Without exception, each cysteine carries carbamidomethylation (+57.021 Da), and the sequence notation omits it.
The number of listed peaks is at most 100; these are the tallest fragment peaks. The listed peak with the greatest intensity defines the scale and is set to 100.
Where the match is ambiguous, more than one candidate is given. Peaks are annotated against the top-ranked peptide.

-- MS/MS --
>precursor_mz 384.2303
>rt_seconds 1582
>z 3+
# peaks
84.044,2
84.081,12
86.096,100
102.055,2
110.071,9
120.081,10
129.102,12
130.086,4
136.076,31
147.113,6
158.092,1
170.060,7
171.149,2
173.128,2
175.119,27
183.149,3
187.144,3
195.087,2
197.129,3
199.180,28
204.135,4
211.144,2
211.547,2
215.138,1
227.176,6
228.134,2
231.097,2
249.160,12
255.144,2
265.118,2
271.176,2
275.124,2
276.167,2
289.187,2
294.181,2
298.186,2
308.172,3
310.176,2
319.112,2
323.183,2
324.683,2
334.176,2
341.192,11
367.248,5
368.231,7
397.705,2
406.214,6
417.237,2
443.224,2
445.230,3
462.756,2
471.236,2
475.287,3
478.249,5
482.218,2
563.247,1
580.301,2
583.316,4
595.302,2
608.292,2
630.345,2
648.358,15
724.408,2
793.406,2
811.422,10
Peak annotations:
m/z 147.113: y1
m/z 204.135: y2
m/z 341.192: y3
m/z 478.249: y4
m/z 648.358: y6
m/z 324.683: y6^2
m/z 811.422: y7
m/z 406.214: y7^2
m/z 462.756: y8^2
m/z 227.176: b2
m/z 129.102: y1-H2O
m/z 130.086: y1-NH3
m/z 323.183: y3-H2O
m/z 397.705: y7-NH3^2
m/z 199.180: a2
m/z 195.087: internal HG
m/z 275.124: internal HH
m/z 308.172: internal GLH
m/z 334.176: internal LYG
m/z 445.230: internal GLHH
m/z 471.236: internal YGLH
m/z 84.081: K-NH3 immonium
m/z 86.096: L/I immonium
m/z 110.071: H immonium
m/z 136.076: Y immonium
Peptide candidates:
1. LLLYGLHHGK (prob. 0.99)
Formula: C55H87N15O12; Mass error: +2.8 ppm; Share of listed intensity explained: 67%; Bond coverage: 7 of 9; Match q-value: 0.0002; Protein: Tenascin-X (TNXB, P22105); Protein positions: 1842-1851; Species: Homo sapiens; Measured neutral mass: 1149.669 Da; Stretches of unproven order: G5-L6

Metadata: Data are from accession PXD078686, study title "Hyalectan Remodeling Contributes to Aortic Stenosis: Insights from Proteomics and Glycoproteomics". Organism(s): Homo sapiens. Sample conditions: material: aortic valve leaflet; extract: 4 M guanidine hydrochloride extract (core matrisome), deglycosylated. Digest: trypsin. Instrument used: Q Exactive HF. Fragmentation used: HCD.